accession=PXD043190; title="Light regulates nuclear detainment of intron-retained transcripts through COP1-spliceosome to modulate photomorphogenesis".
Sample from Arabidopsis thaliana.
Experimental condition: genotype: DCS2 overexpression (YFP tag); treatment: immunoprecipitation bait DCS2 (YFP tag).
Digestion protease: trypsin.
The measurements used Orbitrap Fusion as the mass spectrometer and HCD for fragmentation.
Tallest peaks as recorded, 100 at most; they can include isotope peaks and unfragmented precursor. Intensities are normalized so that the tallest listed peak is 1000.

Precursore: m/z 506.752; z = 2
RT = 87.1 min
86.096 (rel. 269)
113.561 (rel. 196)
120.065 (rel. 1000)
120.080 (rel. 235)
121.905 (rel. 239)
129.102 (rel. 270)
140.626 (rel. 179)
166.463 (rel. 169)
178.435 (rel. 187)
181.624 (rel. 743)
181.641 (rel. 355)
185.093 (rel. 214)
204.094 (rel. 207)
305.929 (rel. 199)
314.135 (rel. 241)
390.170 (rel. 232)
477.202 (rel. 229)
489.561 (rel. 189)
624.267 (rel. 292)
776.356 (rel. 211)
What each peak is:
86.096,Imm-L/I
120.065,y1
120.080,Imm-F
185.093,b2
314.135,b3
390.170,PEY internal
477.202,b4
624.267,b5
776.356,b7-H2O
Peptide matches: {"SPEYFIGVT": "99%"}
PTMs: none; Calculated monoisotopic mass: 1011.4913 Da; Matched intensity: 50%; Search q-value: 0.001